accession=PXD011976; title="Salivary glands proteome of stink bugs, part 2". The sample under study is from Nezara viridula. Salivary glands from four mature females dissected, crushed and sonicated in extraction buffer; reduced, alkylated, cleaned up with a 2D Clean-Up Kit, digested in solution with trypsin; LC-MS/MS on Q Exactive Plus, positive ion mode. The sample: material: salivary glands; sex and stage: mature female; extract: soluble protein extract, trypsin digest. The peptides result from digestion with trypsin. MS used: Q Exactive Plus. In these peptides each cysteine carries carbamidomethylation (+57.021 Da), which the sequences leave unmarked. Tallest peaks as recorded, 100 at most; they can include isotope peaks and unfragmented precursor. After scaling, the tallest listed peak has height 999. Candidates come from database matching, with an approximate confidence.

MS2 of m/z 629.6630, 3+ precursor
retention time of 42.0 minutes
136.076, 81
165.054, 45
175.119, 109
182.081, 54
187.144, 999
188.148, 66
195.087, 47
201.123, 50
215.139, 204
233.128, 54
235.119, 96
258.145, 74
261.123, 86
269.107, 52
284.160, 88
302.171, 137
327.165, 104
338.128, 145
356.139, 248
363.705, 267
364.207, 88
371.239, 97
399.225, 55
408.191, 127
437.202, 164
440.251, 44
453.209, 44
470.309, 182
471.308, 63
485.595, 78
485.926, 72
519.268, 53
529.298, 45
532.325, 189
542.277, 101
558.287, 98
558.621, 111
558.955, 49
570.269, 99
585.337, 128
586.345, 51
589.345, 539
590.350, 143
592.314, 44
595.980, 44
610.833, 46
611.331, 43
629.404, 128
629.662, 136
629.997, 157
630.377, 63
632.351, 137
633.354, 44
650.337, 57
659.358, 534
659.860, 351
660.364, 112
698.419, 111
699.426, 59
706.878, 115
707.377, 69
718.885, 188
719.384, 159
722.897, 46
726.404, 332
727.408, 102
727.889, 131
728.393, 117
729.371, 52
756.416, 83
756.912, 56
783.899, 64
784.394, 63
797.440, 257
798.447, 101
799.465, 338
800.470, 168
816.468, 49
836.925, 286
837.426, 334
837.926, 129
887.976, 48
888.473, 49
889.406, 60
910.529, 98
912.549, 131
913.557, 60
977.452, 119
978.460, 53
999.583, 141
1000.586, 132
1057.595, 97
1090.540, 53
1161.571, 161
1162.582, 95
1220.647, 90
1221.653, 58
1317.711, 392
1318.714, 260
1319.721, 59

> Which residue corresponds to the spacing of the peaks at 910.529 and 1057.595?
Gap of 147.066 observed, consistent with residue mass 147.068 for phenylalanine (F).

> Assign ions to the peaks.
175.119 -> y1 | 532.325 -> y4 | 589.345 -> y5 | 726.404 -> y6 | 363.705 -> y6^2+ | 797.440 -> y7 | 399.225 -> y7^2+ | 910.529 -> y8 | 1057.595 -> y9 | 529.298 -> y9^2+ | 1220.647 -> y10 | 610.833 -> y10^2+ | 1317.711 -> y11 | 659.358 -> y11^2+ | 727.889 -> y12^2+ | 836.925 -> y14^2+ | 558.287 -> y14^3+ | 595.980 -> y15^3+ | 215.139 -> b2 | 302.171 -> b3 | 570.269 -> b5 | 977.452 -> b8 | 1090.540 -> b9 | 1161.571 -> b10 | 284.160 -> b3-18 | 187.144 -> a2 | 542.277 -> a5 | 629.662 -> prec^3+ | 195.087 -> internal HG | 201.123 -> internal IS | 233.128 -> internal PY-28 | 235.119 -> internal HP | 261.123 -> internal PY | 269.107 -> internal MH | 338.128 -> internal SMH-18 | 356.139 -> internal SMH | 408.191 -> internal PYF | 592.314 -> internal PYFIA | 729.371 -> internal PYFIAH | 136.076 -> immonium Y | 188.148 -> a2 13C | 364.207 -> y6^2+ 13C | 558.621 -> y14^3+ 13C | 558.955 -> y14^3+ 13C2 | 590.350 -> y5 13C | 611.331 -> y10^2+ 13C | 629.997 -> prec^3+ 13C | 659.860 -> y11^2+ 13C | 660.364 -> y11^2+ 13C2 | 727.408 -> y6 13C | 728.393 -> y12^2+ 13C | 798.447 -> y7 13C | 837.426 -> y14^2+ 13C | 837.926 -> y14^2+ 13C2 | 978.460 -> b8 13C | 1162.582 -> b10 13C | 1221.653 -> y10 13C | 1318.714 -> y11 13C | 1319.721 -> y11 13C2

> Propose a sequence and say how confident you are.
1. TISMHPYFIAHGPLFR | 0.99